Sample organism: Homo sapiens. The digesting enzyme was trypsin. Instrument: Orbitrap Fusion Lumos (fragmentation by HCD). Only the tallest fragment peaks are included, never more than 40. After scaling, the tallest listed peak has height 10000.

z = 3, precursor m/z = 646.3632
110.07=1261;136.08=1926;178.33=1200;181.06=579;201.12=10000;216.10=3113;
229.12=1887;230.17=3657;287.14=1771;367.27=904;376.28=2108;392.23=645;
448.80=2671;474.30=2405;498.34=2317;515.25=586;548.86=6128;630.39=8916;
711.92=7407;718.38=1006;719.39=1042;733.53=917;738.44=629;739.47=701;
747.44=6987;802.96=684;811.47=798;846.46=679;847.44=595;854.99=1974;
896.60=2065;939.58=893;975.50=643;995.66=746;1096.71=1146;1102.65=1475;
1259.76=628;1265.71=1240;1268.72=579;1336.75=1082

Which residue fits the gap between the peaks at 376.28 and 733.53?
The observed gap, 357.25, agrees with the residue mass of lysine (K) with a TMT 6/10/11-plex tag, 357.26.

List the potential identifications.
DISQAYYTVYK(tmt)K(tmt) - 0.99

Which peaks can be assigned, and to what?
376.28 = y1; 733.53 = y2; 367.27 = y2++; 896.60 = y3; 448.80 = y3++; 995.66 = y4; 498.34 = y4++; 1096.71 = y5; 548.86 = y5++; 1259.76 = y6; 630.39 = y6++; 711.92 = y7++; 747.44 = y8++; 811.47 = y9++; 854.99 = y10++; 229.12 = b2; 515.25 = b5; 738.44 = y8-H2O++; 802.96 = y9-NH3++; 201.12 = a2; 216.10 = internal SQ; 287.14 = internal SQA; 136.08 = immonium Y; 230.17 = cleaved tag

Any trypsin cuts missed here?
1 found, after K11.

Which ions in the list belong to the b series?
b2 and b5.

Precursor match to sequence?
Using the theoretical m/z of 646.3643, one obtains an error of -1.7 ppm.